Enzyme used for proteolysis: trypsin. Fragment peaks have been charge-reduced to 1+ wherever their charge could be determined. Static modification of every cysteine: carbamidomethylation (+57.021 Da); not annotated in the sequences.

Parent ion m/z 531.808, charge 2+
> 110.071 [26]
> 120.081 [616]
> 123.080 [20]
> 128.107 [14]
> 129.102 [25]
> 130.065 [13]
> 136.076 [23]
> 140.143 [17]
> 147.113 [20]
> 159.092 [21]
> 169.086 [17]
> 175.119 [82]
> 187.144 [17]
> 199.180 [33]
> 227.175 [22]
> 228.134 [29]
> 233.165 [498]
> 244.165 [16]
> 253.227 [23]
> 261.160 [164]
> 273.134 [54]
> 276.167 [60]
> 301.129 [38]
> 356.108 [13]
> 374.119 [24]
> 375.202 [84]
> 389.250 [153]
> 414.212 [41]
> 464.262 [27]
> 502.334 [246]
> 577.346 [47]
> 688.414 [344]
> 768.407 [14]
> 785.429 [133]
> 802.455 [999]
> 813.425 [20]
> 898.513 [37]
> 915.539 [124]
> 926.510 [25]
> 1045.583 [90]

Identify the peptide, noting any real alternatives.
FLNWLLTR, 99%

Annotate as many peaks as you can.
175.119 = y1, 276.167 = y2, 389.250 = y3, 502.334 = y4, 688.414 = y5, 802.455 = y6, 915.539 = y7, 261.160 = b2, 375.202 = b3, 785.429 = y6-NH3, 898.513 = y7-NH3, 233.165 = a2, 199.180 = internal LL-CO, 227.175 = internal LL, 228.134 = internal LN, 273.134 = internal NW-CO, 301.129 = internal NW, 414.212 = internal LNW, 120.081 = Imm-F, 159.092 = Imm-W

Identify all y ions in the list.
y1, y2, y3, y4, y5, y6 and y7.

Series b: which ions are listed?
b2 and b3.

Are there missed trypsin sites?
No missed cleavages.